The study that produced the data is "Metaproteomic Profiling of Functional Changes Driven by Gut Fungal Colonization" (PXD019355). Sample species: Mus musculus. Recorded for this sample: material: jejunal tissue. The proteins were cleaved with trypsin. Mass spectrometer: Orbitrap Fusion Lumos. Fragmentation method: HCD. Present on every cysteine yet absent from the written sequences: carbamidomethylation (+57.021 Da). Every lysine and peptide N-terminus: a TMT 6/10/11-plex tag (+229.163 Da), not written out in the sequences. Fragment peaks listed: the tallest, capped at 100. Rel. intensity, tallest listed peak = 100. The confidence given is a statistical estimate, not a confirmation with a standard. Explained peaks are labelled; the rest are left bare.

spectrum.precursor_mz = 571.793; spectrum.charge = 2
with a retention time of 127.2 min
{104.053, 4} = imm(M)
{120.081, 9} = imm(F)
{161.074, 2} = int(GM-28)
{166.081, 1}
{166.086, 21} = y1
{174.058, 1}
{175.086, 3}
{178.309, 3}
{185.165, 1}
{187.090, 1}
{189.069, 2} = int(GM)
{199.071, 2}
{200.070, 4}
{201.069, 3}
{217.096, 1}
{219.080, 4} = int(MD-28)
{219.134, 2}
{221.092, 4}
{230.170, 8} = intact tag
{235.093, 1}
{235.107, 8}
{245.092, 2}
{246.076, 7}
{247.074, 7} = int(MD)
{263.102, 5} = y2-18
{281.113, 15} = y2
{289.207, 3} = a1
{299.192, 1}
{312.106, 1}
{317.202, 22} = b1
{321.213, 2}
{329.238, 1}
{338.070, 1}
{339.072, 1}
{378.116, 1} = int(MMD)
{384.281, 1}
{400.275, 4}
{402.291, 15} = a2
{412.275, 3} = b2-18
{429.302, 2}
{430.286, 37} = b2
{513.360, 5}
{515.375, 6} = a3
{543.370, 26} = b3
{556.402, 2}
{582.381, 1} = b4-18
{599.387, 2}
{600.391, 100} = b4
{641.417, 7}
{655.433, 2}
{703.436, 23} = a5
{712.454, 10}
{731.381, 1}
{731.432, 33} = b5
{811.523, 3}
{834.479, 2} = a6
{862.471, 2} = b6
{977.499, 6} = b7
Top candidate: SIIGMMDF
Conf.: 99%
Modified residues: only the fixed ones | Elemental formula: C48[13C]4H84N9[15N]O14S2 | Cleavages seen: 7 of 7 | Protein's organism: Mus musculus | Stretches of unproven order: none